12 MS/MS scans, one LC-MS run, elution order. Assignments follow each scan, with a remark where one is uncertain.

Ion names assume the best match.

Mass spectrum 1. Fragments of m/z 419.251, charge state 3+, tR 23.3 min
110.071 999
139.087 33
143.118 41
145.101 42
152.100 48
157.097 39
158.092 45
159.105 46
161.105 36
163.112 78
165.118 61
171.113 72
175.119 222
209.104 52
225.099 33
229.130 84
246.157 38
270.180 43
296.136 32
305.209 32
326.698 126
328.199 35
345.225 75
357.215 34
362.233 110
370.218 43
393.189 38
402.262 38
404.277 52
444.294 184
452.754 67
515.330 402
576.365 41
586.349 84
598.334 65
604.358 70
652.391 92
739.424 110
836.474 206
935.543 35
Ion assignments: 110.071 imm. H; 143.118 internal-AV-CO; 158.092 y1-NH3; 171.113 internal-AV; 175.119 y1; 209.104 internal-HA; 225.099 internal-SH; 229.130 y2-NH3; 246.157 y2; 270.180 internal-AVV; 296.136 internal-SHA; 326.698 y6++; 328.199 y3-NH3; 345.225 y3; 370.218 y7++; 404.277 b1; 444.294 y4; 515.330 y5; 576.365 a3; 586.349 b3-H2O; 604.358 b3; 652.391 y6; 739.424 y7
Peptide: (itraq8)-VP(ox)SHAVVAR
Match probability: 0.65
Other possibilities: something unlisted [0.35]

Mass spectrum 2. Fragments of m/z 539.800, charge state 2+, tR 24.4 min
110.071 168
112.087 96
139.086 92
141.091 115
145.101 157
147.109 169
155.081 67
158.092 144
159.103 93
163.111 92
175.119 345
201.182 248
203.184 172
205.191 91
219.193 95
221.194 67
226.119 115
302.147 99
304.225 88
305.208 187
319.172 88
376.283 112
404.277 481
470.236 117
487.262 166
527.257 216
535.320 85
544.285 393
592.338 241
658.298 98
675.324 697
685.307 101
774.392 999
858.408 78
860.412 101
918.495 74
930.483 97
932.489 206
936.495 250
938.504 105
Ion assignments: 112.087 imm. R-NH3; 155.081 internal-GP; 158.092 y1-NH3; 175.119 y1; 226.119 internal-GPA; 302.147 y3-NH3; 319.172 y3; 376.283 a1; 404.277 b1; 470.236 y5-NH3; 487.262 y5; 527.257 y6-NH3; 535.320 b2; 544.285 y6; 592.338 b3; 658.298 y7-NH3; 675.324 y7
Peptide: (itraq8)-VMGPAGSR
Match probability: 0.99

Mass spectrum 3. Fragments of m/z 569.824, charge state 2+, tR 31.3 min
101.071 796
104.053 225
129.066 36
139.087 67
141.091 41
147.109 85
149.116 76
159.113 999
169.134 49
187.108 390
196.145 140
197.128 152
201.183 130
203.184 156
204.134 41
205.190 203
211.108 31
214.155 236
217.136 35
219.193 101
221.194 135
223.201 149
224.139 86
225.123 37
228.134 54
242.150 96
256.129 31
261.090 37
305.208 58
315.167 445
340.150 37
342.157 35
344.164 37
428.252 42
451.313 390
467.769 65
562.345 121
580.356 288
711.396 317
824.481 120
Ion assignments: 101.071 imm. Q; 104.053 imm. M; 159.113 a2; 187.108 b2; 214.155 internal-QL-CO; 228.134 internal-VQ; 242.150 internal-QL; 261.090 internal-ME; 315.167 b3; 428.252 b4; 451.313 y1; 467.769 y5-H2O++; 562.345 y2-H2O; 580.356 y2; 711.396 y3; 824.481 y4
Peptide: SVQLMEK(itraq8)
Match probability: 0.95

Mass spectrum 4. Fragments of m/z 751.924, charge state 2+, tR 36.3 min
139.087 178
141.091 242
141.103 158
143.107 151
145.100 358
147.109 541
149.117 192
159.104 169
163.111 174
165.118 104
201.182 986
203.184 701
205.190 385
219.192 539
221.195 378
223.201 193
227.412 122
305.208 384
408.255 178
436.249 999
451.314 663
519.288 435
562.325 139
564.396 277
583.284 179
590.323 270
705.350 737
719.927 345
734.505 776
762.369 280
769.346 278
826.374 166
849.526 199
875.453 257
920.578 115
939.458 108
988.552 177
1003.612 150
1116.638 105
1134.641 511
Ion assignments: 305.208 intact tag; 408.255 a1; 436.249 b1; 451.314 y1; 519.288 b2-CH4SO; 564.396 y2; 583.284 b2; 590.323 b3-CH4SO; 705.350 b4-CH4SO; 719.927 p-CH4SO++; 734.505 y4; 762.369 b5-CH4SO; 769.346 b4; 826.374 b5; 849.526 y5; 875.453 b6-CH4SO; 920.578 y6; 939.458 b6
Peptide: (itraq8)-MM(ox)AN(deam)GILK(itraq8)
Match probability: 0.98

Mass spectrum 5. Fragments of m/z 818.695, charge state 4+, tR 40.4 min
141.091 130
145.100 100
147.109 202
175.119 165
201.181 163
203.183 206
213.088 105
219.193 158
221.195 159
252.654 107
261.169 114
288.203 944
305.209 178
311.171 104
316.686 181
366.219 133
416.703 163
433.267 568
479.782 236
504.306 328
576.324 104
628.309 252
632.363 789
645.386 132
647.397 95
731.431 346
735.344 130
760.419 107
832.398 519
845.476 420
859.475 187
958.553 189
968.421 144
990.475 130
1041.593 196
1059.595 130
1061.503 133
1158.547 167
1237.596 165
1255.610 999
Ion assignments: 175.119 y1; 213.088 internal-PD; 288.203 y2; 416.703 y7++; 433.267 b1; 504.306 b2; 628.309 y12++; 632.363 b3; 645.386 internal-DK(itraq8)P; 731.431 b4; 735.344 y6; 832.398 y7; 845.476 b5; 958.553 b6; 990.475 y9; 1041.593 b7-H2O; 1059.595 b7; 1061.503 y10; 1158.547 y11; 1237.596 y12-H2O; 1255.610 y12
Peptide: (itraq8)-QAQVNLTVVDK(itraq8)PDPPAGTPC(pam)ASDIR
Match probability: 0.70
Other possibilities: something unlisted [0.30]

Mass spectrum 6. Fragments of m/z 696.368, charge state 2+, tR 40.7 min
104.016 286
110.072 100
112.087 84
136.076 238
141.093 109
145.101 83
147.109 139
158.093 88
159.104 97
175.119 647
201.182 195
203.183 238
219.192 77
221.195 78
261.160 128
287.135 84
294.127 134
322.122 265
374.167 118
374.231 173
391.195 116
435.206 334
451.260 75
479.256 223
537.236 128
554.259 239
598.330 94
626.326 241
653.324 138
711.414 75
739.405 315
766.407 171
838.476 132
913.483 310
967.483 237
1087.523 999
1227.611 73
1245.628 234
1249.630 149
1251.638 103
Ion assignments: 112.087 imm. R-NH3; 136.076 imm. Y; 158.093 y1-NH3; 175.119 y1; 261.160 internal-FL; 287.135 y2-NH3; 374.167 y3-NH3; 391.195 y3; 451.260 a1; 479.256 b1; 537.236 y4-NH3; 554.259 y4; 598.330 a2; 626.326 b2; 653.324 y5; 711.414 a3; 739.405 b3; 766.407 y6; 838.476 b4; 913.483 y7
Peptide: (itraq8)-C(pam)FLVYSER
Match probability: 0.90

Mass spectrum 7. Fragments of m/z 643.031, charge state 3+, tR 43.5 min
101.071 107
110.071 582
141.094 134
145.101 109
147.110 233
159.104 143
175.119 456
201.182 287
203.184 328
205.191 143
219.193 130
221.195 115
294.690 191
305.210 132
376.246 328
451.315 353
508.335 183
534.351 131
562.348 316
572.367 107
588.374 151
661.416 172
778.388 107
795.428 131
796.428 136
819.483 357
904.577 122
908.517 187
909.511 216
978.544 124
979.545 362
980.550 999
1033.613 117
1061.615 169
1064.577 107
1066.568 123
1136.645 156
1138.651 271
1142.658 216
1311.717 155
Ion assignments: none
Peptide: no confident match

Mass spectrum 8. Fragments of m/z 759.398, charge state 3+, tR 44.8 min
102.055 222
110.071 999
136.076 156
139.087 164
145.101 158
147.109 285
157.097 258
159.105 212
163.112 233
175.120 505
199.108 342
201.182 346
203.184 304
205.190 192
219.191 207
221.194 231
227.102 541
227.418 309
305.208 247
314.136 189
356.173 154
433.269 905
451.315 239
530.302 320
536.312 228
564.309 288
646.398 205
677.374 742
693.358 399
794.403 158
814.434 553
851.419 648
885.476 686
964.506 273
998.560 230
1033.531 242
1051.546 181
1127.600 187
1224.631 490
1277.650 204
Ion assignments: 102.055 imm. E; 110.071 imm. H; 175.120 y1; 199.108 internal-PE-CO; 227.102 internal-PE; 314.136 internal-SPE; 356.173 internal-AHF; 433.269 b1; 530.302 y4; 536.312 a2; 564.309 b2; 677.374 y5; 693.358 b3; 794.403 b4; 814.434 y6; 851.419 b5; 885.476 y7; 964.506 b6; 998.560 y8; 1033.531 b7-H2O; 1051.546 b7; 1127.600 y9; 1224.631 y10; 1277.650 b9
Peptide: (itraq8)-QMETGLSPEIAHFNLQR with an M+1 precursor
Match probability: 0.99

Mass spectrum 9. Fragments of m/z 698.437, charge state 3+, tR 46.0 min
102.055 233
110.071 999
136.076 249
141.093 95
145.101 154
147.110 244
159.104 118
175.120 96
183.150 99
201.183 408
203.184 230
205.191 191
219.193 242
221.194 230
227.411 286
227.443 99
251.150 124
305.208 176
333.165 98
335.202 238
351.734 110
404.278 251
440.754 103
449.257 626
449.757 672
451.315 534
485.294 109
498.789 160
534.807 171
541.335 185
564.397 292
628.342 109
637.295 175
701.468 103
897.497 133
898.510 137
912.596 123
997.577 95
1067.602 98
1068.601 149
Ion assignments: 110.071 imm. H; 251.150 internal-LH; 305.208 intact tag; 335.202 b3++; 404.278 b1; 449.257 b5++; 449.757 b5++ isotope; 451.315 y1; 498.789 b6++; 541.335 b2; 564.397 y2; 701.468 y3; 897.497 b5; 1067.602 b7; 1068.601 b7 isotope
Peptide: (itraq8)-VHQLDVAIPLHLK(itraq8) with an M+2 precursor
Match probability: 0.99

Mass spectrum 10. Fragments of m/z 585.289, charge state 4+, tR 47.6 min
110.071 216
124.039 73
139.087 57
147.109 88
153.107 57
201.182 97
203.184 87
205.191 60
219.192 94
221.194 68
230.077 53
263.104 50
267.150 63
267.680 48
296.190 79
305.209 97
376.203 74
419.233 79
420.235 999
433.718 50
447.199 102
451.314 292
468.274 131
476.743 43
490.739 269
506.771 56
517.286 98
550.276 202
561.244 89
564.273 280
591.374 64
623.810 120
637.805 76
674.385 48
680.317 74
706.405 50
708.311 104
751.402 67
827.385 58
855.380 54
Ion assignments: 110.071 imm. H; 230.077 internal-N(deam)N; 305.209 intact tag; 376.203 b4++; 420.235 b1; 433.718 b5++; 447.199 internal-PPHN(deam); 451.314 y1; 490.739 b6++; 517.286 b2; 564.273 b7++; 591.374 y3-CH4SO; 637.805 b8++; 708.311 internal-PPHN(deam)NF; 751.402 b4
Peptide: (itraq8)-DPPHN(deam)NFFFFDGM(ox)K(itraq8)
Match probability: 0.80
Other possibilities: (itraq8)-DPPHNN(deam)FFFFDGM(ox)K(itraq8) [0.20]
Localization is not certain.

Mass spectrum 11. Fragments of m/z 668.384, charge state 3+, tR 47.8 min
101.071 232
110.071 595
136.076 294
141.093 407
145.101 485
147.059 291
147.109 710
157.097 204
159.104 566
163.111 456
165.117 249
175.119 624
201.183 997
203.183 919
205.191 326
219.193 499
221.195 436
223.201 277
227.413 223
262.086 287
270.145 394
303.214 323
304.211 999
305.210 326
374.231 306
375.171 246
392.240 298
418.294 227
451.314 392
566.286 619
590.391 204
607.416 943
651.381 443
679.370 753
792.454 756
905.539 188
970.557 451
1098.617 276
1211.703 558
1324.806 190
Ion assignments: 101.071 imm. Q; 175.119 y1; 304.211 y2++; 305.210 intact tag; 392.240 b1; 566.286 b2; 590.391 y2-NH3; 607.416 y2; 651.381 a3; 679.370 b3; 792.454 b4; 905.539 b5; 970.557 y5; 1098.617 y6; 1211.703 y7
Peptide: (itraq8)-SC(pam)LLLQFTDK(itraq8)R
Match probability: 0.90

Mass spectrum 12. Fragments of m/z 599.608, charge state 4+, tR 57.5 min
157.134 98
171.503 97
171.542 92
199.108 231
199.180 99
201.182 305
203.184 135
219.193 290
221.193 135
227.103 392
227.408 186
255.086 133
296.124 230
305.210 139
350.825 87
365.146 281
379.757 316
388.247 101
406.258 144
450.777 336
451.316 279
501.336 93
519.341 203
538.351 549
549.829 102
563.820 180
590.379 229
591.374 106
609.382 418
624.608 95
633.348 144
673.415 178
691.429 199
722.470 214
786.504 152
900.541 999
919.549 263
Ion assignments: 199.108 internal-PE-CO; 227.103 internal-PE; 305.210 intact tag; 406.258 b1; 451.316 y1; 501.336 b2-H2O; 519.341 b2; 538.351 y2; 590.379 b3; 591.374 y3-H2O; 609.382 y3; 673.415 b4; 722.470 y4; 786.504 b5; 900.541 b6
Peptide: (itraq8)-TLAT(-h2o)LNPESSLFIIASK(itraq8)
Match probability: 0.70
Other possibilities: something unlisted [0.30]

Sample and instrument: Source organism: Capra hircus. Sample conditions: strain: Anhui white goat; material: ovary; itraq mix: prepubertal and pubertal ovaries. Proteolytic enzyme: trypsin. The mass spectrometer was Q Exactive HF.